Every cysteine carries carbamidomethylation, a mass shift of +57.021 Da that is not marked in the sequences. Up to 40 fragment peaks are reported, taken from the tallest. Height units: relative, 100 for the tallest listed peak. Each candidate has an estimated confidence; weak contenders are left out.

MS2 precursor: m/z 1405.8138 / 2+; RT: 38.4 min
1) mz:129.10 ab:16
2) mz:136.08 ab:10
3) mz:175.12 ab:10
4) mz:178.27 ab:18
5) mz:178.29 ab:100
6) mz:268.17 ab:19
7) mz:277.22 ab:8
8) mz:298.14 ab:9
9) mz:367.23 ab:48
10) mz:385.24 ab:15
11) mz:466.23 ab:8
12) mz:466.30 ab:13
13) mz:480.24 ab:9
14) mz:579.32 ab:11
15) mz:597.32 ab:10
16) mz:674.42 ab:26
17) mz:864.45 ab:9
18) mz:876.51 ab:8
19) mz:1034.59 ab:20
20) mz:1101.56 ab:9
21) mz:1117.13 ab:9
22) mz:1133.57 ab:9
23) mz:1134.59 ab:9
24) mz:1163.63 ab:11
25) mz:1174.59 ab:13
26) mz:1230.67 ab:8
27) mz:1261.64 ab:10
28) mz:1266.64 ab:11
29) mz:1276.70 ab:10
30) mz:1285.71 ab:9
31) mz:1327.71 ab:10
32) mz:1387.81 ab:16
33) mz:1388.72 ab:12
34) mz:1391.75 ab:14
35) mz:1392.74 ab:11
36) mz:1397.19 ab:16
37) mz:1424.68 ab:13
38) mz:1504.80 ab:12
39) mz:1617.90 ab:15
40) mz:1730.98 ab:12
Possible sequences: {"VVVSVPAEVTVILLDIEGTTTPIAFVK": "good, 90%"}
Mass error: +1.4 ppm
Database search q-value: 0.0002
Identified fragments: 129.10 (y1-H2O) | 268.17 (int VPA) | 367.23 (b4-H2O) | 385.24 (b4) | 466.30 (b5-H2O) | 597.32 (int PAEVTV) | 674.42 (y6) | 876.51 (y8) | 1034.59 (y10) | 1163.63 (y11) | 1276.70 (y12) | 1391.75 (y13) | 1504.80 (y14) | 1617.90 (y15) | 1730.98 (y16)

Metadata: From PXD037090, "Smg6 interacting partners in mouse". The sample was taken from Mus musculus. The sample: material: chromatoid body from testis; genotype: Smg6 germ-cell conditional knockout (Ngn3-Cre); extract: DDX4 immunoprecipitation (chromatoid body isolation). Proteins were cut into peptides with trypsin. Data were collected with HCD fragmentation on LTQ Orbitrap Elite.